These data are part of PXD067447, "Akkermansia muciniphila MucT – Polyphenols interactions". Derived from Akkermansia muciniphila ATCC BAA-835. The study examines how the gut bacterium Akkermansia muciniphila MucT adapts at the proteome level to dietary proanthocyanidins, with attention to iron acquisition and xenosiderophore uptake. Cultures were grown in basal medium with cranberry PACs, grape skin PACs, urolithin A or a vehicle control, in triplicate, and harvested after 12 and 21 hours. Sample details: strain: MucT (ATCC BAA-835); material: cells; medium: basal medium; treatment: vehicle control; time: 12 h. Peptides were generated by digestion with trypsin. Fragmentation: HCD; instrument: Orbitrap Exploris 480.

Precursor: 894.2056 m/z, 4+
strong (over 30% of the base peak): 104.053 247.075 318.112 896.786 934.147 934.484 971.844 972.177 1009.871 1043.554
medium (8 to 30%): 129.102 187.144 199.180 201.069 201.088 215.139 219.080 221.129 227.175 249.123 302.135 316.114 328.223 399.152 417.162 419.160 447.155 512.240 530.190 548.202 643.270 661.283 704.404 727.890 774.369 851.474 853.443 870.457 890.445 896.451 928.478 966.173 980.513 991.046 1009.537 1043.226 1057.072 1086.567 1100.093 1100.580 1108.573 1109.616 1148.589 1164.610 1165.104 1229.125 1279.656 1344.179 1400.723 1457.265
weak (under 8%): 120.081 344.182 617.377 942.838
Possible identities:
1) MDAETLLLETEESMLKAVDFAKQEFSGVRTGK (99%)
Modified residues: none
Elemental formula: C155H253N39O53S2
Calculated monoisotopic mass: 3572.7742 Da
Precursor error: +5.3 ppm
Matched intensity: 87%
Bond coverage: 19 of 31
Protein match: Ribosome-recycling factor (frr, B2UKL9)
Stretches of unproven order: M1-D2, S13-M14, L15-K16, A17-D19, F20-K22, G27-K32
Assignments: [(617.377, "y6+"), (704.404, "y7+"), (851.474, "y8+"), (980.513, "y9+"), (1108.573, "y10+"), (727.890, "y13++"), (870.457, "y16++"), (991.046, "y18++"), (1100.093, "y20++"), (1164.610, "y21++"), (1229.125, "y22++"), (1279.656, "y23++"), (853.443, "y23+++"), (1344.179, "y24++"), (896.451, "y24+++"), (1400.723, "y25++"), (934.147, "y25+++"), (1457.265, "y26++"), (971.844, "y26+++"), (1009.537, "y27+++"), (1043.226, "y28+++"), (247.075, "b2+"), (318.112, "b3+"), (447.155, "b4+"), (548.202, "b5+"), (661.283, "b6+"), (774.369, "b7+"), (129.102, "y1-H2O+"), (530.190, "b5-H2O+"), (643.270, "b6-H2O+"), (219.080, "a2+"), (419.160, "a4+"), (187.144, "int. TL-CO"), (199.180, "int. LL-CO"), (201.088, "int. AE"), (215.139, "int. TL"), (227.175, "int. LL"), (302.135, "int. AET"), (316.114, "int. DAE"), (328.223, "int. TLL"), (344.182, "int. ETL"), (417.162, "int. DAET"), (104.053, "immonium M"), (120.081, "immonium F"), (896.786, "y24+++ isotope"), (934.484, "y25+++ isotope"), (972.177, "y26+++ isotope"), (1009.871, "y27+++ isotope"), (1043.554, "y28+++ isotope"), (1165.104, "y21++ isotope")]